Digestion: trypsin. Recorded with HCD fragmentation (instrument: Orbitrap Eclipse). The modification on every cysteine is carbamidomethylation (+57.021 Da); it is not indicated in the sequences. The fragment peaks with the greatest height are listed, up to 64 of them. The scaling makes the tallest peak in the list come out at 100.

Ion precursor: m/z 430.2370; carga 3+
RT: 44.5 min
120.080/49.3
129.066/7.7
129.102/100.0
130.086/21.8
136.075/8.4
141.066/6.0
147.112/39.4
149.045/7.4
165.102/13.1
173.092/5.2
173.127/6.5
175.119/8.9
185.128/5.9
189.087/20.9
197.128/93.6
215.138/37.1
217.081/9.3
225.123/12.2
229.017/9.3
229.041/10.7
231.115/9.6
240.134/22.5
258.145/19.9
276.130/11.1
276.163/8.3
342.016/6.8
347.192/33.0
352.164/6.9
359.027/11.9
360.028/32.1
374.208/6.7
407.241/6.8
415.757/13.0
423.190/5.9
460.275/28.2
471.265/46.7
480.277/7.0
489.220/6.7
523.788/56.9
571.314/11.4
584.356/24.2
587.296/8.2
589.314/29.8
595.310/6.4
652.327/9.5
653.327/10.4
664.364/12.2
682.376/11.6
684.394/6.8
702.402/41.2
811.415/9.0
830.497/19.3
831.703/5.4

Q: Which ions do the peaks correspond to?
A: 147.11 y1, 347.19 y3, 460.28 y4, 589.31 y5, 702.40 y6, 830.50 y7, 480.28 y8^2, 523.79 y9^2, 587.30 b5, 129.10 y1-18, 130.09 y1-17, 258.15 y2-18, 684.39 y6-18, 407.24 y7-17^2, 471.27 y8-18^2, 225.12 b2-18, 682.38 b6-18, 811.42 b7-18, 215.14 a2, 185.13 internal-LA, 189.09 internal-SE-28, 217.08 internal-SE

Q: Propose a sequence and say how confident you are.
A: ELSEKLELAEK, 99%

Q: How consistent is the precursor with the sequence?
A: Theoretical m/z = 430.2380, thus error = -2.3 ppm.